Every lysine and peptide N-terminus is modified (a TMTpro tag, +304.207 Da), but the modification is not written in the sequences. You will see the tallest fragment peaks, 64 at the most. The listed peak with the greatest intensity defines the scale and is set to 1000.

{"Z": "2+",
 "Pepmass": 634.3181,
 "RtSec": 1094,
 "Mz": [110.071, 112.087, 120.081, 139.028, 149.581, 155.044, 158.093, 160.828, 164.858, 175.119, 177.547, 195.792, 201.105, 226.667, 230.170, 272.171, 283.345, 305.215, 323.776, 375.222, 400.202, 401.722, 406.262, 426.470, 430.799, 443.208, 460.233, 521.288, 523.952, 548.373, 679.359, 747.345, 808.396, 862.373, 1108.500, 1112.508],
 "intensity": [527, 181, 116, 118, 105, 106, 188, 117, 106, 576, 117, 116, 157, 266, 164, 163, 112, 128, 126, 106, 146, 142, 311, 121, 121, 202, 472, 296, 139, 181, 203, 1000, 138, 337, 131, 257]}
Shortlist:
#1 TDTGEPMGR - very strong, 99%
Chemical formula: C45[13C]7H87N13[15N]2O19S
Theoretical neutral mass: 1266.6199 Da
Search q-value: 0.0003
Protein's organism: Homo sapiens
Fragment matches: 112.087: imm(R-NH3); 158.093: y1-NH3; 175.119: y1; 305.215: intact tag; 406.262: b1; 443.208: y4-NH3; 460.233: y4; 521.288: b2; 679.359: b4; 747.345: y7; 808.396: b5; 862.373: y8

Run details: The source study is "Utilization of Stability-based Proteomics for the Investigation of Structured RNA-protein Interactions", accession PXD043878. Biological source: Homo sapiens. The sample: strain: LNCaP; material: nuclear lysate. The enzyme used for digestion was trypsin. Instrument = Orbitrap Exploris 480; fragmentation = HCD.